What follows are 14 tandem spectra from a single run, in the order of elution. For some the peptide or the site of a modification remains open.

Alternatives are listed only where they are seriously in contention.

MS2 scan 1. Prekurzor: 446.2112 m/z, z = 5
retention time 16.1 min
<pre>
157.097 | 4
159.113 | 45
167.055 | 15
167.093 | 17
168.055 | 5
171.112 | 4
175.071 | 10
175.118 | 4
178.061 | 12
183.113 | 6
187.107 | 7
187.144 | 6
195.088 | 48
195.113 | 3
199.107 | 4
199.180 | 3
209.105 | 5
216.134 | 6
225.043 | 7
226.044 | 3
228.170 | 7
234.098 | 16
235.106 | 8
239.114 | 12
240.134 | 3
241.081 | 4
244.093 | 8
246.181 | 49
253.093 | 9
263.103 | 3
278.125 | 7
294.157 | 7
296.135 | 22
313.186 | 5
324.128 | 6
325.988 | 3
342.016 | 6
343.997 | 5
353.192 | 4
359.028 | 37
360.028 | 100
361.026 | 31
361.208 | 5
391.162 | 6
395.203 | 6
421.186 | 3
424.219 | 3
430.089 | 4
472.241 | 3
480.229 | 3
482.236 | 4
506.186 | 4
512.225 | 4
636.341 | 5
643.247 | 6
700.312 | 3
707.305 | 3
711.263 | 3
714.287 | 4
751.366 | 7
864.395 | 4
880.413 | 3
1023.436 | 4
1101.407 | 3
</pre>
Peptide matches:
1. SSVGHTPSKEEEAHDFQDVK (confidence 90%)
Mods: none; Chemical formula: C94H143N27O36; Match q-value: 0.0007; Observed mass: 2226.020 Da; Order taken from the database: V3-H5, T6-E12, A13-H14, F16-Q17, V19-K20
Explained peaks: 175.071 [b2], 228.170 [y2-H2O], 246.181 [y2], 361.208 [y3], 472.241 [y4-NH3], 480.229 [y8²⁺], 636.341 [y5], 751.366 [y6], 880.413 [y15²⁺]

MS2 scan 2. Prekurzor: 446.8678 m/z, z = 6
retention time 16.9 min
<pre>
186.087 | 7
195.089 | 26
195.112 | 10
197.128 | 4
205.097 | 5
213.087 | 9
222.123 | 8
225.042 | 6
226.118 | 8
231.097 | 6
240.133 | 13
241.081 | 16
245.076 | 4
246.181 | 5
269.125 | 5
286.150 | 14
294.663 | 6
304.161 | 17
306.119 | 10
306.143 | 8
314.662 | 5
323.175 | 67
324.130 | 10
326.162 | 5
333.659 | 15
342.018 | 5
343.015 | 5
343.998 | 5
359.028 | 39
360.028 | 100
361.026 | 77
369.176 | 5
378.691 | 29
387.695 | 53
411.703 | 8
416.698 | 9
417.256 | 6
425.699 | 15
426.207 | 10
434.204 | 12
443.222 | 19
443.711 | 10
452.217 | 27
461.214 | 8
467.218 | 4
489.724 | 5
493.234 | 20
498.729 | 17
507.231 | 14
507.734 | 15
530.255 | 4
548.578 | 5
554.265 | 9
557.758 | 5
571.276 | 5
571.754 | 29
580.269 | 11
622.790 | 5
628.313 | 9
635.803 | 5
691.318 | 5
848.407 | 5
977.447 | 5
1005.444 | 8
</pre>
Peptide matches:
1. HGEWRPSYEKEEDEEEGQRER at M+1 (confidence 99%)
Mods: none; Chemical formula: C111H163N35O43; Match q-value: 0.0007; Observed mass: 2675.163 Da (M+1 peak); Order taken from the database: H1-G2, W4-R5, P6-S7, E12-D13, Q18-R19, E20-R21
Explained peaks: 186.087 [int(GQ)], 195.089 [b2], 222.123 [y3-NH3²⁺], 245.076 [int(ED)], 286.150 [y2-H2O], 294.663 [y4²⁺], 304.161 [y2], 306.119 [b3-H2O], 314.662 [y5-NH3²⁺], 323.175 [y5²⁺], 324.130 [b3], 333.659 [b5²⁺], 378.691 [y6-H2O²⁺], 387.695 [y6²⁺], 416.698 [b7-H2O²⁺], 425.699 [b7²⁺], 452.217 [y7²⁺], 467.218 [b11³⁺], 507.231 [b8²⁺], 507.734 [y8-H2O²⁺], 548.578 [b13³⁺], 571.754 [b9²⁺], 628.313 [y5-NH3], 635.803 [b10²⁺], 691.318 [b11-H2O²⁺], 1005.444 [y16²⁺]

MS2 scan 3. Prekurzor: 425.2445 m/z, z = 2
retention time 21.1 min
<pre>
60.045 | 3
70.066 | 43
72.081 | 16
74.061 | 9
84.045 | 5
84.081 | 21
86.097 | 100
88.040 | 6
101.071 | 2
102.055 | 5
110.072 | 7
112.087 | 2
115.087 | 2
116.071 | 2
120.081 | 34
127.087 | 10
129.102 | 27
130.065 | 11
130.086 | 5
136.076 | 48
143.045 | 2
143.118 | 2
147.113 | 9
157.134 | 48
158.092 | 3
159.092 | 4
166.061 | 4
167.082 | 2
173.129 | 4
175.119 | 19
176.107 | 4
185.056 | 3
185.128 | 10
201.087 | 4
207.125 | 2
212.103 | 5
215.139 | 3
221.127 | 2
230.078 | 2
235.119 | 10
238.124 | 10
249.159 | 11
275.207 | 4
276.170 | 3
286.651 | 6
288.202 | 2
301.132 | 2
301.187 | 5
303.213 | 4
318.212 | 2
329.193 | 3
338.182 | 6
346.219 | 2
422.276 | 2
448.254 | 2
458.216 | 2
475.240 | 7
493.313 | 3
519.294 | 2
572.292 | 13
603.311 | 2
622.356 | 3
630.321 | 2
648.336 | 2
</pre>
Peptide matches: unidentified
Observed mass: 848.474 Da

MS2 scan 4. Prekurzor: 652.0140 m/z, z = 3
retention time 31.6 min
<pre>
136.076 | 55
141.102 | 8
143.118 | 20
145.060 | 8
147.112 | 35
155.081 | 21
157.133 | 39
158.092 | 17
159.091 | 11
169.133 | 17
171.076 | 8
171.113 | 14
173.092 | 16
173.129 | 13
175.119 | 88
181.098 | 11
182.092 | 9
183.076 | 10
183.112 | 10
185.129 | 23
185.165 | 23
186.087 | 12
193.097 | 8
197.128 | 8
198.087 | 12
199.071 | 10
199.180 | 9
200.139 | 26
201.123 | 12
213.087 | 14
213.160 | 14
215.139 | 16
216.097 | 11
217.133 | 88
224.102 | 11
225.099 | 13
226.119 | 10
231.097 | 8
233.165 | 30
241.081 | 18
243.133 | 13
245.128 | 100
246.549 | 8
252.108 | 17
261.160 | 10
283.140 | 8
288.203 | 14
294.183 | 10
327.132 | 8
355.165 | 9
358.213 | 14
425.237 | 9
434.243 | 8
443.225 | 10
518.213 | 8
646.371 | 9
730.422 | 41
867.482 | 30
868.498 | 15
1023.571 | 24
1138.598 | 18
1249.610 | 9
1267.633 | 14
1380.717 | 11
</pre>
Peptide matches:
1. EAKPFIEDGVHSQNLIR at M+1 (confidence 99%)
Mods: none; Chemical formula: C86H137N25O27; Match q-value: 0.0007; Observed mass: 1953.020 Da (M+1 peak); Order taken from the database: E1-F5, G9-V10, S12-L15
Explained peaks: 158.092 [y1-NH3], 173.092 [a2], 175.119 [y1], 183.076 [b2-H2O], 288.203 [y2], 358.213 [int(PFI)], 425.237 [y7-H2O²⁺], 434.243 [y7²⁺], 443.225 [int(SQNL)], 730.422 [y6], 867.482 [y7], 1023.571 [y9], 1138.598 [y10], 1267.633 [y11], 1380.717 [y12]

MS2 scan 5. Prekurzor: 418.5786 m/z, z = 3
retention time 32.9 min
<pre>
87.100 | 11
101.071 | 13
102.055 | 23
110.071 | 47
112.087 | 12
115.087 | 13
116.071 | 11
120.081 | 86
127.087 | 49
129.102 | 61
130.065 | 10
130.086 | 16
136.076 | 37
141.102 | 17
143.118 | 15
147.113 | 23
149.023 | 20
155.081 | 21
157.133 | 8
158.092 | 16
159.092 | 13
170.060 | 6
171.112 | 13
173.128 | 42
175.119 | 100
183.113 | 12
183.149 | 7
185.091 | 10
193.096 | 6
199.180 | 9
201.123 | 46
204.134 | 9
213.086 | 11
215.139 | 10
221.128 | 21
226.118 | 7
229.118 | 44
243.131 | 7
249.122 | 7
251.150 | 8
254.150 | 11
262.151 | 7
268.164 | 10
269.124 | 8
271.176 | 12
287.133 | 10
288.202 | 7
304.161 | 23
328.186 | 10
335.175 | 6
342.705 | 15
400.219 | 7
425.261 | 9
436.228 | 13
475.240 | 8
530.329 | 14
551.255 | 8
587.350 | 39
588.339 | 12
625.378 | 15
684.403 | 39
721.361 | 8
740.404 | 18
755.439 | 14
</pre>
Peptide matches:
1. VEVK[Carbamyl]APGIIER (confidence 45%)
2. VEVK[Carbamyl]APGILER (confidence 45%)
Observed mass: 1252.714 Da
Explained peaks under the best match: 102.055 [imm E], 112.087 [imm R-NH3], 158.092 [y1-NH3], 175.119 [y1], 201.123 [a2], 226.118 [int(APG)], 229.118 [b2], 268.164 [int(PGI)], 287.133 [y2-NH3], 304.161 [y2], 328.186 [b3], 342.705 [y6²⁺], 400.219 [y3-NH3], 530.329 [y4], 587.350 [y5], 684.403 [y6], 755.439 [y7]

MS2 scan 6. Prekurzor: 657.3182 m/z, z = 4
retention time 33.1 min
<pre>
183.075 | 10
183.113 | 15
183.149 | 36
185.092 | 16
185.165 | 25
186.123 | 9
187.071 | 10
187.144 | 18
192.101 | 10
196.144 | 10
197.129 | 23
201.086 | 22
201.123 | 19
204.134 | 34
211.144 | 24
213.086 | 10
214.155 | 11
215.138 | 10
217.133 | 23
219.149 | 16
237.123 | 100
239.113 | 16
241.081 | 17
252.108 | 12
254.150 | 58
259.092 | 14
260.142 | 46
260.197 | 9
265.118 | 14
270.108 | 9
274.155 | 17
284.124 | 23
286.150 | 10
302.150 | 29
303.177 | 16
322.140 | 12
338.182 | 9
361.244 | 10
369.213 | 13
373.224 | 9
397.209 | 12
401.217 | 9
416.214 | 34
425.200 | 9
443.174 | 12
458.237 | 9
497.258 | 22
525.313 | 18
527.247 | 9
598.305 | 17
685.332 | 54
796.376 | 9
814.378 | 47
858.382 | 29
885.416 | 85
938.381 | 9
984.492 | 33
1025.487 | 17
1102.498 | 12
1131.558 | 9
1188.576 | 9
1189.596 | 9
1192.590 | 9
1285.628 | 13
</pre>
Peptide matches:
1. ATVIWTHNDGTGSPGFVAESTGHQR at M+1 (confidence 90%)
Mods: none; Chemical formula: C113H169N35O38; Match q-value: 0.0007; Observed mass: 2625.244 Da (M+1 peak); Order taken from the database: A1-S13, G22-H23, Q24-R25
Explained peaks: 254.150 [b3-H2O], 286.150 [y2-NH3], 302.150 [int(PGF)], 303.177 [y2], 401.217 [int(IWT)], 497.258 [y4], 598.305 [y5], 685.332 [y6], 796.376 [y7-H2O], 814.378 [y7], 885.416 [y8], 984.492 [y9], 1131.558 [y10], 1188.576 [y11], 1285.628 [y12]

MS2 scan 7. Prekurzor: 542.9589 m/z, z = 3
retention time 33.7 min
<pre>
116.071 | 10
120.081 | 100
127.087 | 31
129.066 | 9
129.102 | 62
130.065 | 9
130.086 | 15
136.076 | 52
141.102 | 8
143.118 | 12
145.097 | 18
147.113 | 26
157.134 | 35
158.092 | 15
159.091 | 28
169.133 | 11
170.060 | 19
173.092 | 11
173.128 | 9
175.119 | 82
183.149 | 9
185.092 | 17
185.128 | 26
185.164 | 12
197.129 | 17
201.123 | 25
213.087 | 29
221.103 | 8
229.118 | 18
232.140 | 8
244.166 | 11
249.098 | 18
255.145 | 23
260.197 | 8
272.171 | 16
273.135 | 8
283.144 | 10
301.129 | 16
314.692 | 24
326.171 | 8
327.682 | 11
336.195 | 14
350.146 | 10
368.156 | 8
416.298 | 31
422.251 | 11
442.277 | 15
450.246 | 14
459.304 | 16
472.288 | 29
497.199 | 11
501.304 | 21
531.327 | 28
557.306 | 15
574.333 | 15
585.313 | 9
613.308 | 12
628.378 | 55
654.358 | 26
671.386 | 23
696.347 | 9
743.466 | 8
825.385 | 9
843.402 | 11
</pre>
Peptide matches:
1. ALQHYTELPDIK[Carbamyl]R (confidence 90%)
Mods: carbamylation on K12; Chemical formula: C72H115N21O22; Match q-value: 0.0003; Observed mass: 1625.855 Da; Order taken from the database: A1-L2, Q3-H4, T6-E7, I11-K12
Explained peaks: 136.076 [imm Y], 157.134 [a2], 158.092 [y1-NH3], 175.119 [y1], 185.128 [b2], 326.171 [int(LPD)], 327.682 [y5-NH3²⁺], 336.195 [y5²⁺], 422.251 [a4], 442.277 [y3-NH3], 450.246 [b4], 459.304 [y3], 557.306 [y4-NH3], 574.333 [y4], 585.313 [a5], 613.308 [b5], 654.358 [y5-NH3], 671.386 [y5], 696.347 [b6-H2O], 825.385 [b7-H2O], 843.402 [b7]

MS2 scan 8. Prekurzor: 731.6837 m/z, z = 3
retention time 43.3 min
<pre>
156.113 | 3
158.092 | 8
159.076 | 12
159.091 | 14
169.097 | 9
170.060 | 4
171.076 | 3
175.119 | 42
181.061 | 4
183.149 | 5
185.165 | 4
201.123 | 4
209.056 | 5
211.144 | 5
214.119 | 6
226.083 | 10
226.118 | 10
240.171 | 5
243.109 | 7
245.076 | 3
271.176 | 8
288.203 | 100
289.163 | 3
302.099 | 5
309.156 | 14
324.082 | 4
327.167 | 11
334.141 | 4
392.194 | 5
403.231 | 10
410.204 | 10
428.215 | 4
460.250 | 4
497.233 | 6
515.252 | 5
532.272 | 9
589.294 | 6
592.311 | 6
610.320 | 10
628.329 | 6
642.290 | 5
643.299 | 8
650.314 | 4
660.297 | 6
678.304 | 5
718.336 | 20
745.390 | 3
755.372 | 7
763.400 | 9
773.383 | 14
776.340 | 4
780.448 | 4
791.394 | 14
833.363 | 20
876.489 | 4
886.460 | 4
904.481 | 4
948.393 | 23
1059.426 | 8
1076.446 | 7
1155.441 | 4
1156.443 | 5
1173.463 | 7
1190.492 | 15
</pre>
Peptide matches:
1. IPAGTTSYLVNQDDE[Carbamidomethyl]EDLR (confidence 20%)
2. LPAGTTSYLVNQDDE[Carbamidomethyl]EDLR (confidence 20%)
3. IPAGTTSYLVNQDDEE[Carbamidomethyl]DLR (confidence 20%)
4. IPAGTTSYLVNQDDEED[Carbamidomethyl]LR (confidence 10%)
5. none of these (confidence 30%)
Observed mass: 2192.029 Da
Explained peaks under the best match: 158.092 [y1-NH3], 159.076 [int(GT)], 169.097 [int(PA)], 175.119 [y1], 183.149 [a2], 211.144 [b2], 214.119 [int(VN)], 226.118 [int(PAG)], 243.109 [int(NQ)], 245.076 [int(ED)], 271.176 [y2-NH3], 288.203 [y2], 302.099 [int(DE[Carbamidomethyl])], 327.167 [int(PAGT)], 403.231 [y3], 428.215 [int(PAGTT)], 532.272 [y4], 610.320 [b7-H2O], 628.329 [b7], 718.336 [y5], 763.400 [a8], 773.383 [b8-H2O], 791.394 [b8], 833.363 [y6], 886.460 [b9-H2O], 904.481 [b9], 948.393 [y7], 1059.426 [y8-NH3], 1076.446 [y8], 1173.463 [y9-NH3], 1190.492 [y9]

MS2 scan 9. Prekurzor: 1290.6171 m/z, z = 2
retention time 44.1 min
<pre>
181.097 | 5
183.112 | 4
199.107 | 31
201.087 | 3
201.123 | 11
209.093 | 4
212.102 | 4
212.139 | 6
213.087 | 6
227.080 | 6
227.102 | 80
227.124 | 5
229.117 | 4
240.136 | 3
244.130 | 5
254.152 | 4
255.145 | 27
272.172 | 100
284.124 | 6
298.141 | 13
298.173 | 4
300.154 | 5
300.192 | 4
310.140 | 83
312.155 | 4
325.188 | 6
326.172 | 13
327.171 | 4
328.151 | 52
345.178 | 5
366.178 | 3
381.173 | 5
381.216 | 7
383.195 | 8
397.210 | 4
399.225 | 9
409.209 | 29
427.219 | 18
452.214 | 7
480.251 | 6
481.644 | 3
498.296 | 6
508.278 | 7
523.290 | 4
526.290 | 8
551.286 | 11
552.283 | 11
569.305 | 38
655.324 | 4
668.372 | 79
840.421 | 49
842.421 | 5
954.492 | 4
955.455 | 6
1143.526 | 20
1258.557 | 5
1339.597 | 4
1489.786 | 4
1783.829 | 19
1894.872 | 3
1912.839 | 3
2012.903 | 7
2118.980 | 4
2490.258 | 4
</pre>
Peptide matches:
1. AAPETVVEPEVTVDSTN[Deamidated]GDVPAEPR (confidence 90%)
Mods: deamidation on N17; Chemical formula: C109H174N28O44; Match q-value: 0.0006; Observed mass: 2579.220 Da; Order taken from the database: A1-P3, E4-V7, P9-V13, S15-T16, G18-D19, P21-E23, P24-R25
Explained peaks: 183.112 [int(TV-H2O)], 199.107 [int(PE-CO)], 201.087 [int(AE)], 201.123 [int(TV)], 209.093 [int(PE-H2O)], 212.139 [a3], 227.102 [int(PE)], 229.117 [int(VE)], 240.136 [b3], 255.145 [y2-NH3], 272.172 [y2], 298.141 [int(APE)], 300.192 [int(TVV)], 310.140 [int(PET-H2O)], 312.155 [int(DVP)], 326.172 [int(VEP)], 328.151 [int(PET)], 383.195 [int(DVPA)], 397.210 [int(VPAE)], 427.219 [int(PETV)], 452.214 [b5-H2O], 526.290 [int(PETVV)], 551.286 [b6-H2O], 552.283 [y5-NH3], 569.305 [y5], 668.372 [b7], 840.421 [y8], 955.455 [y9], 1143.526 [y11], 1258.557 [y12], 1339.597 [y13-H2O], 1783.829 [y17], 1894.872 [b19-H2O], 1912.839 [b19]

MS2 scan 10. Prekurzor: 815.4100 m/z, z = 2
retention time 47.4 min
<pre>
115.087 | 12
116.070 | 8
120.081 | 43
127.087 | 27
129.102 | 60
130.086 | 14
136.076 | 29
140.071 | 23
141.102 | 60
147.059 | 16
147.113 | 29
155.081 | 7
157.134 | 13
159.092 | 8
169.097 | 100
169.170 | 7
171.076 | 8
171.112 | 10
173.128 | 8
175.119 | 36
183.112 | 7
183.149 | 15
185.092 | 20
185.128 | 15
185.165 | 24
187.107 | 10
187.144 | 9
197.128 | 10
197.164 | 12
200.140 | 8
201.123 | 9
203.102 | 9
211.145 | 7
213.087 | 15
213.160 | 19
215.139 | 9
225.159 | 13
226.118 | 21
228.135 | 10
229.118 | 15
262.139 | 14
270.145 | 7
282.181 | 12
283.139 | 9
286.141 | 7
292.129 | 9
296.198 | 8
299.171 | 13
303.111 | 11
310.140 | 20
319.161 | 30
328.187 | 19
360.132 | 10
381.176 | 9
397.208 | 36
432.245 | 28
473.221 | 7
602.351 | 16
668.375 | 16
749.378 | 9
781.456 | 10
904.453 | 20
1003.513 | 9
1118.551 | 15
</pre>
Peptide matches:
1. ETPAIDVC[Propionamide]QGLLGDK (confidence 75%)
2. none of these (confidence 25%)
Observed mass: 1628.805 Da
Explained peaks: 129.102 [y1-H2O], 130.086 [y1-NH3], 147.113 [y1], 203.102 [a2], 213.087 [b2-H2O], 262.139 [y2], 270.145 [int(TPA)], 282.181 [int(PAI)], 286.141 [int(LGD)], 299.171 [int(QGL)], 310.140 [b3-H2O], 319.161 [y3], 328.187 [int(IDV)], 360.132 [int(C[Propionamide]QG)], 381.176 [b4-H2O], 397.208 [int(PAID)], 432.245 [y4], 473.221 [int(C[Propionamide]QGL)], 602.351 [y6], 904.453 [y8], 1118.551 [y10]

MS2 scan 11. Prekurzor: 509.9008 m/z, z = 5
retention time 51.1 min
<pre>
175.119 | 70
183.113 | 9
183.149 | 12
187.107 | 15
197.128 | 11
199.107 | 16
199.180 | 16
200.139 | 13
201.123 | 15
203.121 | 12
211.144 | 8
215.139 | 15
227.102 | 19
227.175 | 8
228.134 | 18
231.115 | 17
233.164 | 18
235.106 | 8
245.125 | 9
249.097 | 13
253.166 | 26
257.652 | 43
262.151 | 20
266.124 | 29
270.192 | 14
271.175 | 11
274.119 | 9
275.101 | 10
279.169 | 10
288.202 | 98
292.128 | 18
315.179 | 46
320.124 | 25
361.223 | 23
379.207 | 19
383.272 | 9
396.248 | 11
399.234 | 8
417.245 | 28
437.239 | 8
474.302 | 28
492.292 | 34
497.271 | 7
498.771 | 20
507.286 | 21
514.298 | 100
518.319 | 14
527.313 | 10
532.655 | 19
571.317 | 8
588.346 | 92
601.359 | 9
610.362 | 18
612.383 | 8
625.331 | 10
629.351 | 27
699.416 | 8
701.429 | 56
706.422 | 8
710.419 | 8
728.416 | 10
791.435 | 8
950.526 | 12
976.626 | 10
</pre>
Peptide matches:
1. HQIIHVK[Carbamyl]GGLSLIRPPLEPEIR (confidence 85%)
2. none of these (confidence 15%)
Mods: carbamylation on K7; Chemical formula: C115H193N35O30; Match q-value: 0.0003; Observed mass: 2544.468 Da; Order taken from the database: H1-Q2, K7-G9, S11-L12, I13-R14, P15-E18
Explained peaks: 175.119 [y1], 183.113 [int(LS-H2O)], 183.149 [int(PL-CO)], 199.107 [int(EP-CO)], 199.180 [int(II-CO)], 201.123 [int(LS)], 211.144 [int(PL)], 227.102 [int(EP)], 227.175 [int(II)], 228.134 [int(GGL)], 249.097 [b2-NH3], 257.652 [y4²⁺], 266.124 [b2], 270.192 [y2-H2O], 271.175 [y2-NH3], 288.202 [y2], 315.179 [b5²⁺], 379.207 [b3], 399.234 [y3-H2O], 417.245 [y3], 437.239 [int(PPLE)], 492.292 [b4], 497.271 [y4-NH3], 498.771 [b9-NH3²⁺], 507.286 [b9²⁺], 514.298 [y4], 532.655 [b14³⁺], 601.359 [y10-H2O²⁺], 610.362 [y10²⁺], 625.331 [y5-H2O], 629.351 [b5], 710.419 [y12²⁺], 728.416 [b6], 950.526 [y8]

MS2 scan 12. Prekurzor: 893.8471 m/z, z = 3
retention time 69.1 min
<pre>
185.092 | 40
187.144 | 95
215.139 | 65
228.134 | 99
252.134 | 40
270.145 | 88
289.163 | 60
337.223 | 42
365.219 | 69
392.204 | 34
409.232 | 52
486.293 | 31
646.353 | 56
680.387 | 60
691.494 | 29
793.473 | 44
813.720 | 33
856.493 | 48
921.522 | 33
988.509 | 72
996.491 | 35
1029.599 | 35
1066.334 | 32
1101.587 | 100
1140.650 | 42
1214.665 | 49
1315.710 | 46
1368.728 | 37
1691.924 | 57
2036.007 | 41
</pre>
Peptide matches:
1. LNLPPSPPGLPIIGNYLQLGTLPHR at M+2 (confidence 90%)
Mods: none; Chemical formula: C125H201N33O32; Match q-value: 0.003; Observed mass: 2678.519 Da (M+2 peak); Order taken from the database: L1-N2, L3-I13, G14-L17, G20-L22, P23-R25
Explained peaks: 228.134 [b2], 252.134 [int(PPG)], 365.219 [int(PPGL)], 392.204 [y3-NH3], 409.232 [y3], 680.387 [y6], 793.473 [y7], 921.522 [y8], 1368.728 [y12]

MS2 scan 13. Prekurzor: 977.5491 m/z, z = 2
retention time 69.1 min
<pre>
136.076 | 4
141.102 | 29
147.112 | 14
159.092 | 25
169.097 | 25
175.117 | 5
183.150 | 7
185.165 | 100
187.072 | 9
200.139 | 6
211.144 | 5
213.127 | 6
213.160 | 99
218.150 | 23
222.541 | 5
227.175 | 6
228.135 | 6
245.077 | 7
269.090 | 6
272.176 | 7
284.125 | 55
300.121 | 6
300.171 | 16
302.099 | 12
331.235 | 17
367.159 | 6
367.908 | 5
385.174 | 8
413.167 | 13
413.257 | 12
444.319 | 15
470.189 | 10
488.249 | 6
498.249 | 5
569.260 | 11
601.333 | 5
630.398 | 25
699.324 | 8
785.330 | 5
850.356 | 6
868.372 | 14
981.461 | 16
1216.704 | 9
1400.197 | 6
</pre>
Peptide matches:
1. VILPADEGVESTIWLLAK (confidence 90%)
Mods: none; Chemical formula: C91H148N20O27; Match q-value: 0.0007; Observed mass: 1953.084 Da; Order taken from the database: V1-I2, L3-E7, G8-I13
Explained peaks: 141.102 [int(PA-CO)], 147.112 [y1], 159.092 [imm W], 169.097 [int(PA)], 183.150 [int(LP-CO)], 185.165 [a2], 187.072 [int(AD)], 200.139 [y2-H2O], 211.144 [int(LP)], 213.160 [b2], 218.150 [y2], 227.175 [int(IL)], 245.077 [int(DE)], 272.176 [int(IW-CO)], 284.125 [int(PAD)], 300.171 [int(IW)], 302.099 [int(DEG)], 331.235 [y3], 413.167 [int(PADE)], 413.257 [int(IWL)], 444.319 [y4], 470.189 [int(PADEG)], 488.249 [int(STIW)], 569.260 [int(PADEGV)], 630.398 [y5], 1216.704 [y11]

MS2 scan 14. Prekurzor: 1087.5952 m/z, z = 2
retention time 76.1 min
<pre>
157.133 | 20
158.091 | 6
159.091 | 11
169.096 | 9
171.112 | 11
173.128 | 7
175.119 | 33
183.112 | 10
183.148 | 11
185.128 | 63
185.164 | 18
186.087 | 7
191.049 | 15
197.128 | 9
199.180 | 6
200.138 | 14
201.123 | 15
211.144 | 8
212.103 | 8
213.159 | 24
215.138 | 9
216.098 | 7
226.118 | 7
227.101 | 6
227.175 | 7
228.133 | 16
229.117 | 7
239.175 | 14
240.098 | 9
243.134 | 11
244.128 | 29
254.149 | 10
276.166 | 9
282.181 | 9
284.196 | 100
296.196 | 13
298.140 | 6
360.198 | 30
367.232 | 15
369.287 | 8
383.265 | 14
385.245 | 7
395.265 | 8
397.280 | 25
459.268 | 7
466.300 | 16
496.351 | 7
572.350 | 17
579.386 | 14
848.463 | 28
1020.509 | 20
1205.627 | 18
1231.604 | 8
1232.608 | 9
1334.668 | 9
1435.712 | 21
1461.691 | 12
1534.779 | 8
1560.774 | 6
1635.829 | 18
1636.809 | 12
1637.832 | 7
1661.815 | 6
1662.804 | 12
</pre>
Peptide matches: none found
Observed mass: 2173.176 Da

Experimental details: The protease used was trypsin. Dissociation method: HCD.